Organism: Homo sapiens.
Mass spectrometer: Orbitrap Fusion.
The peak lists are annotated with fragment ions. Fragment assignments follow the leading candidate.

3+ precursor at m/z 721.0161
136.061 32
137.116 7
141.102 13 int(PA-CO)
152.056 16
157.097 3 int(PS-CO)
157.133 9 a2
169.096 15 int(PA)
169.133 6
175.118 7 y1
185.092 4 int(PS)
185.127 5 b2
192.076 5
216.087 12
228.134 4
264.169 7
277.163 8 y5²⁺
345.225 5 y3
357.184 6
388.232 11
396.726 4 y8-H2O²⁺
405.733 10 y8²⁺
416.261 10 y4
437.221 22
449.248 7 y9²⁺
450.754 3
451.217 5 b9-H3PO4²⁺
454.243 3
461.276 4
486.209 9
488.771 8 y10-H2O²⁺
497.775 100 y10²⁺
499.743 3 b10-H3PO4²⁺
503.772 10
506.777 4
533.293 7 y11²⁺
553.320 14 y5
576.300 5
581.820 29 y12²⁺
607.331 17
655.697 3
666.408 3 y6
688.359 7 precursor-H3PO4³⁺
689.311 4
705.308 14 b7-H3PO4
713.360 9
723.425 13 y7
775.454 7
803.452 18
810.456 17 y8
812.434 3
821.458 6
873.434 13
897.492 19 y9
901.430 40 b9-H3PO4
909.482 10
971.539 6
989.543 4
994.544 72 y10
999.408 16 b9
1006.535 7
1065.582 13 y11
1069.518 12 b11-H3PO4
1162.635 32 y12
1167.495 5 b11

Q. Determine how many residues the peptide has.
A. 21 residues in total.

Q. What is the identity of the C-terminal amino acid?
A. R, that is, arginine.

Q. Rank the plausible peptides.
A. {"ALS(ph)GRAS(ph)PVPAPSSGLHAAVR": "99%"}

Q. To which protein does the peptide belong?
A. NHS-like protein 3 (NHSL3, Q9P206), residues 856 to 876.

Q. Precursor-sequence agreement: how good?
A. From the calculated m/z, 721.0153, an error of +1.0 ppm follows.